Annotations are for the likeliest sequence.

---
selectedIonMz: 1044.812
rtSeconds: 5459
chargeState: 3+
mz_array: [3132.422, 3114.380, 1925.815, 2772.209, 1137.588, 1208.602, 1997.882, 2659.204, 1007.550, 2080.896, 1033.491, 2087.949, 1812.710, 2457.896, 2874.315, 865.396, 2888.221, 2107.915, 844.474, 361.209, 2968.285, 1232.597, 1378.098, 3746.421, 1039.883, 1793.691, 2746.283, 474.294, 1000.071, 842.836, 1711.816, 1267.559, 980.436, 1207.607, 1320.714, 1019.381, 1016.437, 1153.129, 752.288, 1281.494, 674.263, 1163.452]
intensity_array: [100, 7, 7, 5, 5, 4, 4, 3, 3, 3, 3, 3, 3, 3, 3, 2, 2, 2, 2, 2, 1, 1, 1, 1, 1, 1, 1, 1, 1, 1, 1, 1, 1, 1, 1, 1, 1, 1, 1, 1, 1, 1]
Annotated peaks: 361.209 [y3], 474.294 [y4], 844.474 [y7], 1007.550 [y8], 1207.607 [y10], 1320.714 [y11], 1033.491 [y17++], 2746.283 [y22], 1281.494 [b10], 842.836 [b13++], 1812.710 [b14], 1925.815 [b15], 2772.209 [b22], 1232.597 [y20-H2O++], 2107.915 [b17-H2O], 1378.098 [b22-NH3++], 2968.285 [b24-H2O], 3132.422 [p]
Best match: EQEM[Dioxidation]TEMRDVM[Oxidation]QQQLAEYQELLDVK - 20%; EQEMTEM[Dioxidation]RDVM[Oxidation]QQQLAEYQELLDVK - 15%; something else - 65%
Too few site-determining ions to place the modification firmly.

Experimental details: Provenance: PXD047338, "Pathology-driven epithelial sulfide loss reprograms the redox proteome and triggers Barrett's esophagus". Sample source (organism): Homo sapiens. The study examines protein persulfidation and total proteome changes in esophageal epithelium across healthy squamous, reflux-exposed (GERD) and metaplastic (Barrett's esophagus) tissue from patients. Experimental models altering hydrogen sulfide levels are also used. Sample conditions: material: esophageal biopsy. Digest: trypsin. Data were collected on timsTOF Pro 2.